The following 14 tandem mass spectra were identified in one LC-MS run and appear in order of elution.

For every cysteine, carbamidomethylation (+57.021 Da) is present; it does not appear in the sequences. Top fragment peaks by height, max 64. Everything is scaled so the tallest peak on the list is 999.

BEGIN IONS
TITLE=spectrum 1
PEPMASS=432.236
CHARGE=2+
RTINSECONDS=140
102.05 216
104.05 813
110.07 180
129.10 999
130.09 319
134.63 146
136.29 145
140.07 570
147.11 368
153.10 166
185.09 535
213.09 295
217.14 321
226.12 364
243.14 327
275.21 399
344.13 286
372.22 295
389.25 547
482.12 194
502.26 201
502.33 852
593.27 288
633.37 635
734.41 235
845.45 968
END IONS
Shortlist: {"ETMLNKK": 0.99}
PTMs: none | Order not shown by the fragments: E1-T2
Peak labels:
- y1, 147.11
- y2, 275.21
- y3, 389.25
- y4, 502.33
- y5, 633.37
- y1-H2O, 129.10
- y1-NH3, 130.09
- y3-NH3, 372.22
- b2-H2O, 213.09
- b3-H2O, 344.13
- a1, 102.05
- int. NK, 243.14
- immonium M, 104.05

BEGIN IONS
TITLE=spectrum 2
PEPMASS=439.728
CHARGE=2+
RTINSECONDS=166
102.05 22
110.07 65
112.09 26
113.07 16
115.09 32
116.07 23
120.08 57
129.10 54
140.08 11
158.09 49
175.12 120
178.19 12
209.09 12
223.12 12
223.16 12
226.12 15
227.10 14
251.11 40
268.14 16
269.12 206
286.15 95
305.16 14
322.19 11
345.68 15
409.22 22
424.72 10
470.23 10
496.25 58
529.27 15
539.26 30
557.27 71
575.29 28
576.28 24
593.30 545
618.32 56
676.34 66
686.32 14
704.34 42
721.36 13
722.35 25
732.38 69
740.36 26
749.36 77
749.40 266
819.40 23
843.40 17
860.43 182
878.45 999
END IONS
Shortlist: {"ERPSSFR": 0.99}
PTMs: none | Order not shown by the fragments: none
Peak labels:
- y1, 175.12
- y2, 322.19
- y3, 409.22
- y4, 496.25
- y5, 593.30
- y6, 749.40
- b2, 286.15
- b4, 470.23
- b5, 557.27
- b6, 704.34
- y1-NH3, 158.09
- y2-NH3, 305.16
- y5-H2O, 575.29
- y5-NH3, 576.28
- y6-NH3, 732.38
- b2-H2O, 268.14
- b2-NH3, 269.12
- b5-H2O, 539.26
- b6-H2O, 686.32
- a1, 102.05
- a5, 529.27
- a6, 676.34
- precursor, 878.45
- immonium R-NH3, 112.09
- immonium F, 120.08

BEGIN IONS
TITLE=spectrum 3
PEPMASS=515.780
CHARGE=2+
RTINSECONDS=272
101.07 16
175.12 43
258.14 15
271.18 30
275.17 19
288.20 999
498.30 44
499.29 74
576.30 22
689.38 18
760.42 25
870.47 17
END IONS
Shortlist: {"AAQALSVQDK": 0.85}
PTMs: none | Order not shown by the fragments: A1-Q3, S6-K10
Peak labels:
- y5, 576.30
- y6, 689.38
- y7, 760.42
- y8-H2O, 870.47
- immonium Q, 101.07

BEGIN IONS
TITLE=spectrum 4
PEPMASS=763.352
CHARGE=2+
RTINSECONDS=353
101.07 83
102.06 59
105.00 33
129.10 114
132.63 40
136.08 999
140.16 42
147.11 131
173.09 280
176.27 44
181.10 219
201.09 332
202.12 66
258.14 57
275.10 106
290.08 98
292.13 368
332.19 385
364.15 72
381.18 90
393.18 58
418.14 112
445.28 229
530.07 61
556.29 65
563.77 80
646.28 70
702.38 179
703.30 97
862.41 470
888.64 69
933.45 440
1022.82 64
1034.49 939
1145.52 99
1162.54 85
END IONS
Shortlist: {"AEYQTACEQLGQK": 0.99}
PTMs: only the fixed ones | Order not shown by the fragments: A1-E2, E8-Q9, G11-Q12
Peak labels:
- y1, 147.11
- y3, 332.19
- y4, 445.28
- y6, 702.38
- y7, 862.41
- y8, 933.45
- y9, 1034.49
- y10, 1162.54
- b2, 201.09
- b3, 364.15
- y1-H2O, 129.10
- y2-NH3, 258.14
- y10-NH3, 1145.52
- b6-H2O, 646.28
- a2, 173.09
- int. CE, 290.08
- int. YQ, 292.13
- int. YQT, 393.18
- immonium Q, 101.07
- immonium E, 102.06
- immonium Y, 136.08

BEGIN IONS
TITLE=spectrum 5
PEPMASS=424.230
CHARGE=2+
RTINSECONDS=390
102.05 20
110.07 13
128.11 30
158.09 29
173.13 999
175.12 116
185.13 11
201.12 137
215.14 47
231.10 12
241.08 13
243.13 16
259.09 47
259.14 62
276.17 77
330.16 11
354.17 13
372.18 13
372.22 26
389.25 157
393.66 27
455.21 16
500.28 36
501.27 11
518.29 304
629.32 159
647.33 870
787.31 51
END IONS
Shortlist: {"SLEELTR": 0.99}
PTMs: none | Order not shown by the fragments: S1-L2
Peak labels:
- y1, 175.12
- y2, 276.17
- y3, 389.25
- y4, 518.29
- y5, 647.33
- b2, 201.12
- b3, 330.16
- y1-NH3, 158.09
- y2-NH3, 259.14
- y3-NH3, 372.22
- y4-H2O, 500.28
- y5-H2O, 629.32
- a2, 173.13
- int. LT, 215.14
- int. EE-CO, 231.10
- int. EE-H2O, 241.08
- int. LE, 243.13
- int. EE, 259.09
- int. LEE-H2O, 354.17
- int. LEE, 372.18
- immonium E, 102.05

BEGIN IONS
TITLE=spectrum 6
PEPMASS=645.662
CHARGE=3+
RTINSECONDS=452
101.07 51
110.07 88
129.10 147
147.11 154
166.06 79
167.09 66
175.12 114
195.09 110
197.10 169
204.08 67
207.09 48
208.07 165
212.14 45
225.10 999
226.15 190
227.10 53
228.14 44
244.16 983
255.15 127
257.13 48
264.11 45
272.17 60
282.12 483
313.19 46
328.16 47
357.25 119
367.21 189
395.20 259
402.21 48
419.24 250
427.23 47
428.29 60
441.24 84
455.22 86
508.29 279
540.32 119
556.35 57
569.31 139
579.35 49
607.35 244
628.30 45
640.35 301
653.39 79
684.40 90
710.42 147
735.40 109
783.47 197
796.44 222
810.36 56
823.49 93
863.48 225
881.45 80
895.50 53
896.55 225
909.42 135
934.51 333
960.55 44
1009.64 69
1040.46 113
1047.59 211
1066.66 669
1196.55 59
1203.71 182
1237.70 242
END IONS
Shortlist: {"CASSPHGLVMVGVAGTVHR": 0.90}
PTMs: only the fixed ones | Order not shown by the fragments: C1-L8, G15-H18
Peak labels:
- y1, 175.12
- y5, 569.31
- y6, 640.35
- y8, 796.44
- y9, 895.50
- b8, 810.36
- b9, 909.42
- b9(2+), 455.22
- b10, 1040.46
- b12, 1196.55
- a2, 204.08
- immonium H, 110.07

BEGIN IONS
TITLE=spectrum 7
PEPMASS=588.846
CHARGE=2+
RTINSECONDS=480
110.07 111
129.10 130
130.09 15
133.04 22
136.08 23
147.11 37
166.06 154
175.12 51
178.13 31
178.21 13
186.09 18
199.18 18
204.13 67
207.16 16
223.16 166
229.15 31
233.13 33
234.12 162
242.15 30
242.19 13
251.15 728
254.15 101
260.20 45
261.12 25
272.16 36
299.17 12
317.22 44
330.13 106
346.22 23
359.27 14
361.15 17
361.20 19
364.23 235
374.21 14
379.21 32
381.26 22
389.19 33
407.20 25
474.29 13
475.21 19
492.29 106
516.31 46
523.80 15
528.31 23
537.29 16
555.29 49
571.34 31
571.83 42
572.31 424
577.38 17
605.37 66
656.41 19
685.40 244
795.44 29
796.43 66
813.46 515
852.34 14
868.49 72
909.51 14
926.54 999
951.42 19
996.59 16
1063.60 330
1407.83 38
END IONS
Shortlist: {"LHLQLPTAQR": 0.99}
PTMs: none | Order not shown by the fragments: P6-T7, A8-Q9
Peak labels:
- y1, 175.12
- y3, 374.21
- y5, 572.31
- y6, 685.40
- y7, 813.46
- y8, 926.54
- y9, 1063.60
- b2, 251.15
- b3, 364.23
- b4, 492.29
- b5, 605.37
- y5-NH3, 555.29
- y7-H2O, 795.44
- y7-NH3, 796.43
- y8-NH3, 909.51
- b3-H2O, 346.22
- a2, 223.16
- a5, 577.38
- int. LQ, 242.15
- int. HLQ, 379.21
- immonium H, 110.07

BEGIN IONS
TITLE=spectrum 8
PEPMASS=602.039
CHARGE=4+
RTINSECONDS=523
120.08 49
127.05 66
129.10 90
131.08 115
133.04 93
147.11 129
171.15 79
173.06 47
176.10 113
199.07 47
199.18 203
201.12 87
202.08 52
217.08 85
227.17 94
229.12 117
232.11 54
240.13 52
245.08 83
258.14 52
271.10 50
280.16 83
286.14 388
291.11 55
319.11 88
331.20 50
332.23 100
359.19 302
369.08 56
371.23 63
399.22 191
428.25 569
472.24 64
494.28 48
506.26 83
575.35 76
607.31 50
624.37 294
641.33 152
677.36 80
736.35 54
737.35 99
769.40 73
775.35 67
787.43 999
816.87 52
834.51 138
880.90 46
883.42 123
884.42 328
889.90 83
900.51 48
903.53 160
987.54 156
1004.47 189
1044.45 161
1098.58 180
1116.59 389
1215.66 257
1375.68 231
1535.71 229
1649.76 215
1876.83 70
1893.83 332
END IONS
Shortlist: {"GDILLDENCCVESLPDKDGKK": 0.99}
PTMs: only the fixed ones | Order not shown by the fragments: G1-D2, P15-D16, K17-D18, G19-K20
Peak labels:
- y1, 147.11
- y3, 332.23
- y5, 575.35
- y7, 787.43
- y8, 900.51
- y9, 987.54
- y9(2+), 494.28
- y10, 1116.59
- y11, 1215.66
- y12, 1375.68
- y13, 1535.71
- y14, 1649.76
- y15(2+), 889.90
- y16, 1893.83
- b2, 173.06
- b3, 286.14
- b4, 399.22
- y1-H2O, 129.10
- y10-H2O, 1098.58
- y14-NH3(2+), 816.87
- y15-H2O(2+), 880.90
- a3, 258.14
- a4, 371.23
- int. ES-H2O, 199.07
- int. IL-CO, 199.18
- int. SL, 201.12
- int. ES, 217.08
- int. IL, 227.17
- int. DI, 229.12
- int. DE, 245.08
- int. PDKDGK, 641.33
- immonium C(cam), 133.04

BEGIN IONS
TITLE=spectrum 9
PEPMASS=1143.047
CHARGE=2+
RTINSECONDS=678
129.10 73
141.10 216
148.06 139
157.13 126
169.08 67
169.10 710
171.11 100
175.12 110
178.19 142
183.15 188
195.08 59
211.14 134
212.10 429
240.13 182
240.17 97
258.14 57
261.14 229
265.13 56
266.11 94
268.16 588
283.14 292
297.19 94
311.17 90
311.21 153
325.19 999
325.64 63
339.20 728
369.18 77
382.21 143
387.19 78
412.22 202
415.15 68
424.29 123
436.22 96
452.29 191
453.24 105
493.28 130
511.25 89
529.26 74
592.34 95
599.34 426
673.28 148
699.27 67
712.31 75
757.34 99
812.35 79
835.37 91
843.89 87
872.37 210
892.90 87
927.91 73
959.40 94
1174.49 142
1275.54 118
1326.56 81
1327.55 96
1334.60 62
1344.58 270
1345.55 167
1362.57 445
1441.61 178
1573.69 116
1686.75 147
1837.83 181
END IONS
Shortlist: {"EKEAAGGNDSSGATSPINPAVALE": 0.99}
PTMs: none | Order not shown by the fragments: E1-K2, G6-N8, S11-A13, P16-N18, P19-A22
Peak labels:
- y1, 148.06
- y2, 261.14
- y6, 599.34
- b2, 258.14
- b3, 387.19
- b5, 529.26
- b8, 757.34
- b9, 872.37
- b10, 959.40
- b13, 1174.49
- b14, 1275.54
- b15, 1362.57
- b18, 1686.75
- b2-H2O, 240.13
- b3-H2O, 369.18
- b5-H2O, 511.25
- b15-NH3, 1345.55
- b16-H2O, 1441.61
- b18-NH3(2+), 835.37
- int. PAV, 268.16
- int. NPA, 283.14
- int. PIN, 325.19
- int. PAVA, 339.20
- int. NPAV, 382.21
- int. SPIN, 412.22
- int. PAVAL, 452.29
- int. PINPAV, 592.34

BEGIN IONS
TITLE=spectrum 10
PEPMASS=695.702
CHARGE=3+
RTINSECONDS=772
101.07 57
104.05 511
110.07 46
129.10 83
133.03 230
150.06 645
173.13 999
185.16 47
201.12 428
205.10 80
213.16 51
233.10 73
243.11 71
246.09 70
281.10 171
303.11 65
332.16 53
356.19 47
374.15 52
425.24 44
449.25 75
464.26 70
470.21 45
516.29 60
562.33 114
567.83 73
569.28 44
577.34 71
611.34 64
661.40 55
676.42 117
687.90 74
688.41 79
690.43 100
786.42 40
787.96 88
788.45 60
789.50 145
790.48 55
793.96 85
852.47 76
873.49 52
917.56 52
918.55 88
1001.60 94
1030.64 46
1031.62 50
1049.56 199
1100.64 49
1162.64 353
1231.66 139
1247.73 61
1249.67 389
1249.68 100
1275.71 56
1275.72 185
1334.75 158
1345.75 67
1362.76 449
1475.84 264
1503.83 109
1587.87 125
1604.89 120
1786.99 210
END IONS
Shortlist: {"TVMNGALVKPTHIIVETMM": 0.99}
PTMs: none | Order not shown by the fragments: T1-V2, N4-V8, K9-H12
Peak labels:
- y1, 150.06
- y2, 281.10
- b2, 201.12
- b3, 332.16
- b8, 786.42
- b12, 1249.67
- b13, 1362.76
- b14, 1475.84
- b15(2+), 787.96
- b16(2+), 852.47
- b9-NH3(2+), 449.25
- b12-H2O, 1231.66
- b17-H2O, 1786.99
- a2, 173.13
- a13, 1334.75
- int. LV-CO, 185.16
- int. TM-CO, 205.10
- int. LV, 213.16
- int. TM, 233.10
- int. NGA, 243.11
- int. MN, 246.09
- int. MNG, 303.11
- int. NGAL, 356.19
- int. MNGA, 374.15
- int. KPTH, 464.26
- int. PTHII, 562.33
- int. PTHIIV, 661.40
- immonium M, 104.05
- immonium H, 110.07

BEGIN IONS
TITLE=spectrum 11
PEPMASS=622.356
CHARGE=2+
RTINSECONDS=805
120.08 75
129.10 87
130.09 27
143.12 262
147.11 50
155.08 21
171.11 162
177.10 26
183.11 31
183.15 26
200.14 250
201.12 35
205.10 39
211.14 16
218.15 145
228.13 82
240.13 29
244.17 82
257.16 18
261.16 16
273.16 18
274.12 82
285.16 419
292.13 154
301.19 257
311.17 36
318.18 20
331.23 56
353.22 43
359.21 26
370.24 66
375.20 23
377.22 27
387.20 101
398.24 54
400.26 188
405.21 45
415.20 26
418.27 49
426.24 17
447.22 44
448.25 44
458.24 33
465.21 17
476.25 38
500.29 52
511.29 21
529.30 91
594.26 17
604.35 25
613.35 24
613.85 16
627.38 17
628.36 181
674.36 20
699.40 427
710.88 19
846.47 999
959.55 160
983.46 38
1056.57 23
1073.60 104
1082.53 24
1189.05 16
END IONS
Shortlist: {"GLNIFAVEVGPK": 0.99}
PTMs: none | Order not shown by the fragments: G1-L2
Peak labels:
- y1, 147.11
- y2, 244.17
- y3, 301.19
- y4, 400.26
- y5, 529.30
- y6, 628.36
- y7, 699.40
- y8, 846.47
- y9, 959.55
- y10, 1073.60
- b2, 171.11
- b3, 285.16
- b4, 398.24
- y1-H2O, 129.10
- y1-NH3, 130.09
- y5-H2O, 511.29
- y10-NH3, 1056.57
- a2, 143.12
- a3, 257.16
- a4, 370.24
- precursor-H2O(2+), 613.35
- precursor-NH3(2+), 613.85
- int. GP, 155.08
- int. LN-CO, 200.14
- int. LN, 228.13
- int. IF, 261.16
- int. FAV, 318.18
- int. NIF, 375.20
- int. FAVE, 447.22
- immonium F, 120.08

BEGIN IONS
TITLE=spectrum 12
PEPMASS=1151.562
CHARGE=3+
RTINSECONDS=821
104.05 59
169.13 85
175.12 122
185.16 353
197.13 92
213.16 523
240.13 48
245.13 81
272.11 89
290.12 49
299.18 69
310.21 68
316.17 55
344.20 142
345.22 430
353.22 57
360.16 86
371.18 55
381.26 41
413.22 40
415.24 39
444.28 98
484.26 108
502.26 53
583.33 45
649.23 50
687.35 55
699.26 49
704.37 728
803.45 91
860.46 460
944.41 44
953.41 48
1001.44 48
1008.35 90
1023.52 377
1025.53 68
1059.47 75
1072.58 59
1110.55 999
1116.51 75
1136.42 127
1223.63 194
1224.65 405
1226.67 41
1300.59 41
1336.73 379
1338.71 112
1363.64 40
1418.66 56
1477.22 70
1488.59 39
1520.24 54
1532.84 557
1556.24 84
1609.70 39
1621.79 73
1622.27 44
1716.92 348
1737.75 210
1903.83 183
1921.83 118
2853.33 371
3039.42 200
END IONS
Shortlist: {"VLMASVGAACHSDHGDQPSPVLLSYGVPFDVAR": 0.90}
PTMs: only the fixed ones | Order not shown by the fragments: V1-L2, V6-Q17, P18-S19, P20-V21, P28-D30, V31-A32
Peak labels:
- y1, 175.12
- y3, 345.22
- y6, 704.37
- y7, 803.45
- y8, 860.46
- y9, 1023.52
- y10, 1110.55
- y11, 1223.63
- y12, 1336.73
- y14, 1532.84
- y16, 1716.92
- b2, 213.16
- b3, 344.20
- b4, 415.24
- b5, 502.26
- y6-NH3, 687.35
- b5-H2O, 484.26
- b6-H2O, 583.33
- b14-H2O, 1418.66
- b19-NH3, 1903.83
- a2, 185.16
- int. PV-CO, 169.13
- int. PV, 197.13
- int. LM, 245.13
- int. MAS-H2O, 272.11
- int. MAS, 290.12
- int. PVL, 310.21
- int. LMA, 316.17
- int. PFD, 360.16
- immonium M, 104.05

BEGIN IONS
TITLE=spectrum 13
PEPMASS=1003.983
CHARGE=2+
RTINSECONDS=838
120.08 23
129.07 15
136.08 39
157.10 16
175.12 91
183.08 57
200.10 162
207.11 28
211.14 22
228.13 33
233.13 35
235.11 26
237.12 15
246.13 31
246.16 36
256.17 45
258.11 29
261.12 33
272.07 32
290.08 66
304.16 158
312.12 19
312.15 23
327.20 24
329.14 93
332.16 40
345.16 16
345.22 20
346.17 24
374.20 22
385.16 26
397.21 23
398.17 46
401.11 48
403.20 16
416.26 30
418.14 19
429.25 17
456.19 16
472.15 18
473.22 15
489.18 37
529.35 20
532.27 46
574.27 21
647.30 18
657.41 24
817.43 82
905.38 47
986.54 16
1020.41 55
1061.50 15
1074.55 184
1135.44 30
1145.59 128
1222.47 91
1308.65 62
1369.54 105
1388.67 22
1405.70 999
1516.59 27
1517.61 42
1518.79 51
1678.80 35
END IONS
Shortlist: {"AQECLPYAAWCQLAVAR": 0.99}
PTMs: only the fixed ones | Order not shown by the fragments: A1-Q2, A9-W10
Peak labels:
- y1, 175.12
- y2, 246.16
- y3, 345.22
- y4, 416.26
- y5, 529.35
- y6, 657.41
- y7, 817.43
- y9, 1074.55
- y10, 1145.59
- y11, 1308.65
- y12, 1405.70
- y13, 1518.79
- y14, 1678.80
- b2, 200.10
- b3, 329.14
- b4, 489.18
- y12-NH3, 1388.67
- b2-NH3, 183.08
- b3-NH3, 312.12
- b4-NH3, 472.15
- int. YA-CO, 207.11
- int. LP, 211.14
- int. PY-CO, 233.13
- int. YA, 235.11
- int. QE, 258.11
- int. PY, 261.12
- int. EC-H2O, 272.07
- int. EC, 290.08
- int. PYA, 332.16
- int. LPY, 374.20
- int. PYAA, 403.20
- int. QEC, 418.14
- int. CQLA, 473.22
- immonium Y, 136.08
Probable co-eluting peptide: VGVAYFFSDDEEDLDER, charge 2, m/z 1003.43; its peaks: b2 157.10, b3 256.17, y2 304.16, b4 327.20, y4 532.27, y5 647.30, y7 905.38, y8 1020.41, y9 1135.44, y10 1222.47, y11 1369.54

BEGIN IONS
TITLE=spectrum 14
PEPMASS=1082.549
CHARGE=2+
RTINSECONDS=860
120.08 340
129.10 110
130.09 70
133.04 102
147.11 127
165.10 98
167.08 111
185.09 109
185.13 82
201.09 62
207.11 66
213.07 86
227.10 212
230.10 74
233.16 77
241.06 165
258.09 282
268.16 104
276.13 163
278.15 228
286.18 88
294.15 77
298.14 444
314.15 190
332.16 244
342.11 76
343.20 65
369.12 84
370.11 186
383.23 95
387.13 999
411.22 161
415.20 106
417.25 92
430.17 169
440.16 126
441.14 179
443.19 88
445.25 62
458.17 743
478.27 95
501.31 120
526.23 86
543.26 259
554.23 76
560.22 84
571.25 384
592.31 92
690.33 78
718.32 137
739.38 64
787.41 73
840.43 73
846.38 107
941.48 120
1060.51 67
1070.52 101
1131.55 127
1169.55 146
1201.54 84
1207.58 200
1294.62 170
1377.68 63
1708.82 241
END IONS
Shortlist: {"LATVAPMSVYACLGNDAAAIR": 0.90}
PTMs: only the fixed ones | Order not shown by the fragments: L1-A2, V4-A5, P6-V9, C12-L13, G14-D16, A17-R21
Peak labels:
- y5, 501.31
- y8, 787.41
- y10, 1060.51
- y11, 1131.55
- y12, 1294.62
- y16, 1708.82
- b2, 185.13
- b3, 286.18
- b13, 1377.68
- b3-H2O, 268.16
- immonium C(cam), 133.04

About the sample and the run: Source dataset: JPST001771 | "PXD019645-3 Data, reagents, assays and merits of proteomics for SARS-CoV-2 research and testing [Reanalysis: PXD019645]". Sample details: material: cells. Digestion was done with trypsin. Mass spectrometer used: Orbitrap Fusion Lumos.